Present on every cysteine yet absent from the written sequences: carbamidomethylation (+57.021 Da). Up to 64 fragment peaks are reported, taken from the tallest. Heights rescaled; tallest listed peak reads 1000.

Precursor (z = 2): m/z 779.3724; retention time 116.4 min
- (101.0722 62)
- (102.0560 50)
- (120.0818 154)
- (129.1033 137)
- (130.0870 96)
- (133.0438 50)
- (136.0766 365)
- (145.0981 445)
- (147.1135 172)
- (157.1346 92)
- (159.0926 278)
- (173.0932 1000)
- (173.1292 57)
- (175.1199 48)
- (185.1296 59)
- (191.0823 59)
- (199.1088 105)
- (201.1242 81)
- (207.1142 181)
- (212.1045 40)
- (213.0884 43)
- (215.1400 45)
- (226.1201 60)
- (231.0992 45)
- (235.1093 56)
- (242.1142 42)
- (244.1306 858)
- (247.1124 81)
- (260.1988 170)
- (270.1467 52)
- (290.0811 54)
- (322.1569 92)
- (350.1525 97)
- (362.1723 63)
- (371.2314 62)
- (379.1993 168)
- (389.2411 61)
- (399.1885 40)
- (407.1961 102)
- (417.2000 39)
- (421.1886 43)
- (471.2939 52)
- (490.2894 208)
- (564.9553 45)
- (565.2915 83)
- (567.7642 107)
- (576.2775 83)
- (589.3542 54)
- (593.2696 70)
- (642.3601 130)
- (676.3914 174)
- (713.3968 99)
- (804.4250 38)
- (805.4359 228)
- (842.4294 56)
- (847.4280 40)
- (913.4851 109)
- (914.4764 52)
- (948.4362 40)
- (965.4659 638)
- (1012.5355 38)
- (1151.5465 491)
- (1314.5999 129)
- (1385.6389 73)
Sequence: TAAYWCQ[Deamidated]SVTELK (confident)
Molecular formula: C69H104N16O23S | Mass error: +7.8 ppm | Cleavages seen: 11 of 12 | Protein's organism: Homo sapiens | Precursor neutral mass: 1556.730 Da
Peak identities: 102.0560: imm(E) | 129.1033: y1-18 | 130.0870: y1-17 | 133.0438: imm(C(cam)) | 136.0766: imm(Y) | 145.0981: a2 | 147.1135: y1 | 159.0926: imm(W) | 173.0932: b2 | 173.1292: VT-28 internal | 201.1242: VT internal | 207.1142: AY-28 internal | 213.0884: TE-18 internal | 226.1201: b3-18 | 231.0992: TE internal | 235.1093: AY internal | 244.1306: b3 | 260.1988: y2 | 290.0811: CQ[Deamidated] internal | 322.1569: YW-28 internal | 350.1525: YW internal | 371.2314: y3-18 | 379.1993: a4 | 389.2411: y3 | 407.1961: b4 | 417.2000: Q[Deamidated]SVT internal | 421.1886: AYW internal | 490.2894: y4 | 567.7642: y9-17(2+) | 576.2775: y9(2+) | 589.3542: y5 | 593.2696: b5 | 676.3914: y6 | 805.4359: y7 | 948.4362: y8-17 | 965.4659: y8 | 1151.5465: y9 | 1314.5999: y10 | 1385.6389: y11

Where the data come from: The biological source of the sample is Homo sapiens. The sample: method: Q Exactive, LC-MS/MS. Cleavage enzyme: trypsin. MS/MS fragmentation: HCD.